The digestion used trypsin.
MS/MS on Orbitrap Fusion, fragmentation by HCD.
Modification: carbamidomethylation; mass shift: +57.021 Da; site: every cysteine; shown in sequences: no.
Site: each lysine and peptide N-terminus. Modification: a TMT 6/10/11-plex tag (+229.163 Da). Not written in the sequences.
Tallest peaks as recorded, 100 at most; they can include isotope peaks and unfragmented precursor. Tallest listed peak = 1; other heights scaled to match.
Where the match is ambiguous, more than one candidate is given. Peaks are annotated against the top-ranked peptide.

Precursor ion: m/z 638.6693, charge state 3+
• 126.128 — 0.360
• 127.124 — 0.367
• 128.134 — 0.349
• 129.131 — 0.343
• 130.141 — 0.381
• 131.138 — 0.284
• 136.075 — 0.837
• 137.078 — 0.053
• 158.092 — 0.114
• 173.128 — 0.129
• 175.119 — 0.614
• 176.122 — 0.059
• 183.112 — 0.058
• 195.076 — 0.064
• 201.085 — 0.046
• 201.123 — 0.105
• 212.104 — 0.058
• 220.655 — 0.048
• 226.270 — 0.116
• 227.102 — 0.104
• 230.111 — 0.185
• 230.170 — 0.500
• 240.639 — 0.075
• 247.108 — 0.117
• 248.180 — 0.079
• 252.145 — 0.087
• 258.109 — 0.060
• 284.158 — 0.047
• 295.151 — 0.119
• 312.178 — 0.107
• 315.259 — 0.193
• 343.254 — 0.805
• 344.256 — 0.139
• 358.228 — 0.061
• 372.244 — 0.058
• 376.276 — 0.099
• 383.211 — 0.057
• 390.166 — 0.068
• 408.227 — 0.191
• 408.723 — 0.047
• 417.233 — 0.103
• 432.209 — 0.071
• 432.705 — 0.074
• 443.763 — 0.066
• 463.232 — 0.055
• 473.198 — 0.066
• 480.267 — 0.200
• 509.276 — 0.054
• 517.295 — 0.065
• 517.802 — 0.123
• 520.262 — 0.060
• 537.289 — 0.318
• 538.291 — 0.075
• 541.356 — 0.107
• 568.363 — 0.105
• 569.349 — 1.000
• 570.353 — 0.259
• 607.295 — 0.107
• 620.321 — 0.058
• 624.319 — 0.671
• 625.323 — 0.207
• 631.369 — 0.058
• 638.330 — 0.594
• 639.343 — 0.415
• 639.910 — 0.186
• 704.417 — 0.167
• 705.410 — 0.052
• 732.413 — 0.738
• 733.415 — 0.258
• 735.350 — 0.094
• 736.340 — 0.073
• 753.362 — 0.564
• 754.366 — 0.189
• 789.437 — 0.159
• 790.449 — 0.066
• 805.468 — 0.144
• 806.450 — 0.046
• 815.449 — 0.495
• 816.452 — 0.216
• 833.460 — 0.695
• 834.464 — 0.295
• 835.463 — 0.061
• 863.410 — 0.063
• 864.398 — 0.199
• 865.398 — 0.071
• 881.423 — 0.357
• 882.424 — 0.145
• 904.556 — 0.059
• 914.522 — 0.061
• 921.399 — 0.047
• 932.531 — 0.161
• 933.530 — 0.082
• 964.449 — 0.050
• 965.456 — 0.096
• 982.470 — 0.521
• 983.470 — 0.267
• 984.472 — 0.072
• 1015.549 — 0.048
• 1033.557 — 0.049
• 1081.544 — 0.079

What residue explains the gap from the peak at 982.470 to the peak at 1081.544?
The difference is 99.074, which corresponds to valine (V), residue mass 99.068.

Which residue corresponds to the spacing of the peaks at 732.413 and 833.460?
Observed difference: 101.047. Matching residue: threonine (T). Residue mass: 101.048.

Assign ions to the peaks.
y1 +R 175.119; y2 +H 312.178; y3 +A 383.211; y4 +P 480.267; y4^2 240.639; y5 +G 537.289; y6 +S 624.319; y7 +E 753.362; y8 +Q 881.423; y9 +T 982.470; y10 +V 1081.544; b1 +L 343.254; b3 +PE 569.349; b4 +Y 732.413; b5 +T 833.460; b6 +V 932.531; y1-NH3 158.092; y2-NH3 295.151; y5-NH3 520.262; y6-NH3 607.295; y7-H2O 735.350; y7-NH3 736.340; y8-H2O 863.410; y8-NH3 864.398; y8-H2O^2 432.209; y8-NH3^2 432.705; y9-H2O 964.449; b5-H2O 815.449; b6-H2O 914.522; a1 315.259; a3 541.356; a4 704.417; a5 805.468; int TV-CO 173.128; int TV-H2O 183.112; int TV 201.123; int TQ-H2O 212.104; int PE 227.102; int TQ 230.111; int QE 258.109; int PEY 390.166; imm(Y) 136.075; whole tag 230.170; reporter 126.128; reporter 127.124; reporter 128.134; reporter 129.131; reporter 130.141; reporter 131.138; imm(Y) isotope 137.078; y1 isotope 176.122; b1 isotope 344.256; y5 isotope 538.291; b3 isotope 570.353; y6 isotope 625.323; b4 isotope 733.415; y7 isotope 754.366; b5-H2O isotope 816.452; b5 isotope 834.464; b5 2nd isotope 835.463; y8-NH3 isotope 865.398; y8 isotope 882.424; b6 isotope 933.530; y9 isotope 983.470; y9 2nd isotope 984.472

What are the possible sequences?
LPEYTVTQESGPAHR
Estimated probability: 99%
Other candidates: -

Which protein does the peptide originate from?
RISC-loading complex subunit TARBP2 (TARBP2, Q15633), residues 175 to 189.

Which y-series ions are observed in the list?
y1, y2, y3, y4, y5, y6, y7, y8, y9 and y10.

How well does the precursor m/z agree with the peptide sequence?
Expected m/z 638.6688; deviation +0.8 ppm.